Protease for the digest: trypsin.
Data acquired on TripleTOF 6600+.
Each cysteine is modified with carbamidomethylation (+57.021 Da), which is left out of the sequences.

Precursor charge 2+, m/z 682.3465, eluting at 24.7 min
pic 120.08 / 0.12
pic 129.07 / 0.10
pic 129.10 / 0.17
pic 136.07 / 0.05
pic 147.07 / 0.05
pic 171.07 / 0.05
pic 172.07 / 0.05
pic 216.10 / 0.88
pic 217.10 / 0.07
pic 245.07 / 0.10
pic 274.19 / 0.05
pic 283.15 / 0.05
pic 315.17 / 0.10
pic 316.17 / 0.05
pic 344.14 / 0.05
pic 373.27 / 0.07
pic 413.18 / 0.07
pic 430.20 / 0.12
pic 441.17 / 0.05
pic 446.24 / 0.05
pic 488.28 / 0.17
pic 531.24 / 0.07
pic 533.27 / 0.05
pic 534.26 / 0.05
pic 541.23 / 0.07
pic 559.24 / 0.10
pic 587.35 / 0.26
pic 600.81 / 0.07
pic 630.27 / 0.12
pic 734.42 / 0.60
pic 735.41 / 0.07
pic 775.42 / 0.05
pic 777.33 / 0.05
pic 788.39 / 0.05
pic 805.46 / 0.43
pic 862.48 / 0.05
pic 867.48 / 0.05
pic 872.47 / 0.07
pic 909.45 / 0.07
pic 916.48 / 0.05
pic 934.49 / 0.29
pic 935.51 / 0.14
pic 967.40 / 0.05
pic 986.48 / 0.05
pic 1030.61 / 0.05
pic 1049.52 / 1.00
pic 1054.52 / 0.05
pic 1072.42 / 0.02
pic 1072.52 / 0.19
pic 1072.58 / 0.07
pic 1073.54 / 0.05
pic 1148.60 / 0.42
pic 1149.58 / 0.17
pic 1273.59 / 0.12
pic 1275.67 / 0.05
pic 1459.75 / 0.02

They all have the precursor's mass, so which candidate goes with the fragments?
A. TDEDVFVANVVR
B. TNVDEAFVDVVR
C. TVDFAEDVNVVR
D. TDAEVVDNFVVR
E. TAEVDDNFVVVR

B, sequence TNVDEAFVDVVR. b and y ion matches: 1 for A, 14 for B, 2 for C, 1 for D and 1 for E.

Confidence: 0.99
Peak annotations:
  274.19 y2
  488.28 y4
  587.35 y5
  734.42 y6
  805.46 y7
  934.49 y8
  1049.52 y9
  1148.60 y10
  216.10 b2
  315.17 b3
  430.20 b4
  559.24 b5
  630.27 b6
  777.33 b7
  916.48 y8-18
  541.23 b5-18
  531.24 a5
  120.08 Imm-F